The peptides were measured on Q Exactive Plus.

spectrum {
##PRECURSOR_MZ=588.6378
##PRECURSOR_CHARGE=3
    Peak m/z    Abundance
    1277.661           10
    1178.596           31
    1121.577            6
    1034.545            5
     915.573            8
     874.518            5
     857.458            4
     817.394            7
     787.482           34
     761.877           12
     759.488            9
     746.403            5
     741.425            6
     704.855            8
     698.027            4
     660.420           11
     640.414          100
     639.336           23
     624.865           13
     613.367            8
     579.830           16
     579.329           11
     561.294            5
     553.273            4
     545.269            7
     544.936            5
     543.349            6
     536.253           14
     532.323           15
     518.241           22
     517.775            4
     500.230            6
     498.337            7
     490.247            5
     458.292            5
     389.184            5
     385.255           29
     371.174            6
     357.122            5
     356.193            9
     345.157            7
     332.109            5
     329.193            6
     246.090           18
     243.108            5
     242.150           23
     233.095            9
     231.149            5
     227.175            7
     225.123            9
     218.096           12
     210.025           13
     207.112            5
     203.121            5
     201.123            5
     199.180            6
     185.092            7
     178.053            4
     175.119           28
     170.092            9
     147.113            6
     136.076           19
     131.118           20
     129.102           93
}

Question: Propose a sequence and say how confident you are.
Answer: IQNMVGSC[Carbamidomethyl]DVKFPIR
Confidence: high, 99%

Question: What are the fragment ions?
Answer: y_1 (175.119) | b_2-NH3 (225.123) | b_2 (242.150) | int NMV (345.157) | b_3 (356.193) | y_3 (385.255) | y_8²⁺ (517.775) | y_4 (532.323) | y_9²⁺ (561.294) | y_11²⁺ (639.336) | y_5 (660.420) | y_12²⁺ (704.855) | y_6 (759.488) | y_13²⁺ (761.877) | y_14-NH3²⁺ (817.394) | y_7 (874.518) | y_8 (1034.545) | y_9 (1121.577) | y_10 (1178.596) | y_11 (1277.661)

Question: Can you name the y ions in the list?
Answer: y1, y3, y4, y5, y6, y7, y8, y9, y10, y11, y12 and y13.

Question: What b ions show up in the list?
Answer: b2 and b3.

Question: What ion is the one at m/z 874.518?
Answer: The annotation at m/z 874.518 is y_7, which stands for the last 7 residues (DVKFPIR), charge 1+.